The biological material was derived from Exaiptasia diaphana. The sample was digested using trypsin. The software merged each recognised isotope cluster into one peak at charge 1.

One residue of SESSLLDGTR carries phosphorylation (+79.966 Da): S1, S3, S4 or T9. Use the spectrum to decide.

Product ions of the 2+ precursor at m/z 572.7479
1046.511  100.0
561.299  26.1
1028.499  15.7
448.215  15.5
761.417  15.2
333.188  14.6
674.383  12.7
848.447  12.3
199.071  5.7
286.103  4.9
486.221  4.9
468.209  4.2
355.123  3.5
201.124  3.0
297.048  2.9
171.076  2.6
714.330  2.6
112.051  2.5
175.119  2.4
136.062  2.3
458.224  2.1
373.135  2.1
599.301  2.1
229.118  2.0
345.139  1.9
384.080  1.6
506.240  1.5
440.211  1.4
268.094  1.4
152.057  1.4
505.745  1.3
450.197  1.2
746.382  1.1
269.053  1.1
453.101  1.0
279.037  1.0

It sits on S1: S(ph)ESSLLDGTR. The modification must be on S1, not on S3, to fit b2 at 297.048 and y8 at 848.447. S1, not S4, is consistent with b2 at 297.048, y7 at 761.417 and y8 at 848.447. The fragment evidence, y4 at 448.215, y5 at 561.299 and y7 at 761.417, agrees with S1 but not with T9.

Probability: 99%
Peak identities:
175.119 y1
333.188 y3
448.215 y4
561.299 y5
674.383 y6
761.417 y7
848.447 y8
297.048 b2
384.080 b3
199.071 b2-H3PO4
279.037 b2-H2O
286.103 b3-H3PO4
373.135 b4-H3PO4
453.101 b4-H2O
486.221 b5-H3PO4
599.301 b6-H3PO4
714.330 b7-H3PO4
269.053 a2
201.124 int. SL
229.118 int. LD